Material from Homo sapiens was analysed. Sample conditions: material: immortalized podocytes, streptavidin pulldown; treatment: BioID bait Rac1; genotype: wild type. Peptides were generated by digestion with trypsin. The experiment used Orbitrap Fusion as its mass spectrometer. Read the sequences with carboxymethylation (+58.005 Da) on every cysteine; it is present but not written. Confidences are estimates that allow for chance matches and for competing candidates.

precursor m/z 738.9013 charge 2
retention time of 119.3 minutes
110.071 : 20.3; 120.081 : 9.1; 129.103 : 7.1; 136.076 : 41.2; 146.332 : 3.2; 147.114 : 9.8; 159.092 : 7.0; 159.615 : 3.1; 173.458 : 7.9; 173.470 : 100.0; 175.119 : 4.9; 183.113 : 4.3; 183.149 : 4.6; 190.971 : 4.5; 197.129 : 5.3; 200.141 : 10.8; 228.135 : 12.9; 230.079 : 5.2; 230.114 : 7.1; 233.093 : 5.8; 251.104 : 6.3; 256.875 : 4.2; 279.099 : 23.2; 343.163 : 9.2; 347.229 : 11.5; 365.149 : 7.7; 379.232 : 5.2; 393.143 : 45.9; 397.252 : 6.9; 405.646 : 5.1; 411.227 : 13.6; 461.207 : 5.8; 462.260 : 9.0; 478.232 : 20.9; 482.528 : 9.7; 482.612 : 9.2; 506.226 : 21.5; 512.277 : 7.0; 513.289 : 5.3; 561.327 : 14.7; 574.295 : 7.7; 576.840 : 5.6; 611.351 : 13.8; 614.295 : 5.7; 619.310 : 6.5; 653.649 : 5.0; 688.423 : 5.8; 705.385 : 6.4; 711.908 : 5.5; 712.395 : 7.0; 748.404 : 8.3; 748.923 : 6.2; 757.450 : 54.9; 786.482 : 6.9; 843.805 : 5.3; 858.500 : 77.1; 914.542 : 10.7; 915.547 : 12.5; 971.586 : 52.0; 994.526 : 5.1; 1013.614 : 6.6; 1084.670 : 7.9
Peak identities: 147.114 -> y1 | 347.229 -> y3 | 462.260 -> y4 | 561.327 -> y5 | 757.450 -> y7 | 379.232 -> y7^2 | 858.500 -> y8 | 971.586 -> y9 | 1084.670 -> y10 | 279.099 -> b2 | 393.143 -> b3 | 506.226 -> b4 | 619.310 -> b5 | 129.103 -> y1-18 | 251.104 -> a2 | 365.149 -> a3 | 478.232 -> a4 | 197.129 -> internal-PV | 200.141 -> internal-NL-28 | 228.135 -> internal-NL | 230.079 -> internal-DN | 343.163 -> internal-DNL | 411.227 -> internal-PVVD | 136.076 -> imm Y
Sequence: YDNLITPVVDSLK, 99%
Formula: C67H109N15O22; Precursor error: +0.6 ppm; Explained intensity: 57%; Bonds covered: 9 of 12; Observed mass: 1475.788 Da